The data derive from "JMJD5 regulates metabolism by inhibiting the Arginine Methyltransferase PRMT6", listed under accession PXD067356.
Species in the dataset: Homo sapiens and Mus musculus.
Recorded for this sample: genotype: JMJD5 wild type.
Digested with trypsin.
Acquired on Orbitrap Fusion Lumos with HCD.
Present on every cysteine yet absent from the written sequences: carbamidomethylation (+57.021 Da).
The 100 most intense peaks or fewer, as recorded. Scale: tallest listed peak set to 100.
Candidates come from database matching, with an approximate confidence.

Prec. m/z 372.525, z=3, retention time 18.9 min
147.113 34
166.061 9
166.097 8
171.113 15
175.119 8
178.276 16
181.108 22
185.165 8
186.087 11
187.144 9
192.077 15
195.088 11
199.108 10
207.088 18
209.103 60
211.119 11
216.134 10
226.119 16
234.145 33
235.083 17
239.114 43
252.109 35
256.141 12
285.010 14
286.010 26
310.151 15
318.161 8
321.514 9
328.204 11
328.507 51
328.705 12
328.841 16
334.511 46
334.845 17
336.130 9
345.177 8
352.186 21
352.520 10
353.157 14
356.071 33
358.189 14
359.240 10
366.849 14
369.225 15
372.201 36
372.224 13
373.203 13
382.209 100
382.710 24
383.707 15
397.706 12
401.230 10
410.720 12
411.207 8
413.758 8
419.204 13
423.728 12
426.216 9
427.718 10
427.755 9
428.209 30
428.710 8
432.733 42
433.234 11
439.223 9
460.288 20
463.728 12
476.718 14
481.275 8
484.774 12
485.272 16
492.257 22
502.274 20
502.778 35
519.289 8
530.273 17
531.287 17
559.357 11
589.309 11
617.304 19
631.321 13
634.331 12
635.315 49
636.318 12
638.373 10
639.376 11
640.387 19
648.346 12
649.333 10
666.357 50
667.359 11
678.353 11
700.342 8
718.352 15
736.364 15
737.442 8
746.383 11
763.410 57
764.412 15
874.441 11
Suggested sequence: [Carbamyl]-AHTPFRESK - high, 90%
Modified residues: carbamylation on the N-terminus
Theoretical neutral mass: 1114.5520 Da
Share of listed intensity explained: 37%
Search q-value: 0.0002
Order not fixed by the main ion series: R6-E7
Ion assignments: y1 (147.113); y2-H2O (216.134); y2 (234.145); b2 (252.109); y8 3+ (334.511); y8 3+ M+1 (334.845); y3-H2O (345.177); b3 (353.157); parent-NH3 3+ (366.849); y6 2+ (382.209); y6 2+ M+1 (382.710); internal-PFR (401.230); y7-H2O 2+ (423.728); y7 2+ (432.733); y7 2+ M+1 (433.234); b8-NH3 2+ (476.718); y8-H2O 2+ (492.257); internal-TPFR (502.274); y4 (519.289); internal-PFRE (530.273); internal-PFRES (617.304); y5-H2O (648.346); y5-NH3 (649.333); y5 (666.357); y5 M+1 (667.359); y6-NH3 (746.383); y6 (763.410); y6 M+1 (764.412)